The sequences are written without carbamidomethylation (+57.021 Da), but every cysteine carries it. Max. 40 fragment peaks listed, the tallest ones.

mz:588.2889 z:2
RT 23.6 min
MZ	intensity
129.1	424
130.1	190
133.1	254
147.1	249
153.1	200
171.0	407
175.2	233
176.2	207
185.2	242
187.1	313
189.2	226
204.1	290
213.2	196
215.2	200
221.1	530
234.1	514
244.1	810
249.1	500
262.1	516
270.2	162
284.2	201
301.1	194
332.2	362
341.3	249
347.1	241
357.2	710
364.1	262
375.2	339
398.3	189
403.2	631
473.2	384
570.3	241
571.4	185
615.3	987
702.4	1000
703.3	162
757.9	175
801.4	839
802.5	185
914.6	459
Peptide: CTIVSPDAGGAK 99%
Calculated monoisotopic mass: 1174.5652 Da
Mass error: -1.7 ppm
Intensity explained: 59%
Backbone bonds with an ion: 7 of 11
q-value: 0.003
Protein: Ribose-phosphate pyrophosphokinase 1 (PRPS1, P60891)
Position in protein: 165-176
Protein's organism: Homo sapiens
Cleavage: one end was not made by the enzyme
What each peak is:
129.1	y1-H2O
133.1	a1
147.1	y1
234.1	a2
244.1	b2-H2O
262.1	b2
332.2	y4
347.1	a3
357.2	b3-H2O
375.2	b3
403.2	y5
615.3	y7
702.4	y8
703.3	y8 13C
801.4	y9
802.5	y9 13C
914.6	y10

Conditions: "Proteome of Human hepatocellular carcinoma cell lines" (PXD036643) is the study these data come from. In terms of species, the sample is from Homo sapiens. Sample details: run type: fraction series; strain: HCCLM3; material: cultured cells; health: hepatocellular carcinoma; medium: DMEM with 10% fetal bovine serum; extract: whole-cell lysate tryptic peptides, high-pH reversed-phase fractionated; fraction: 2. Digestion of the proteins employed trypsin. MS instrument: Q Exactive HF | fragmentation: HCD. Fragments were measured at unit resolution, so match them within 0.5 m/z.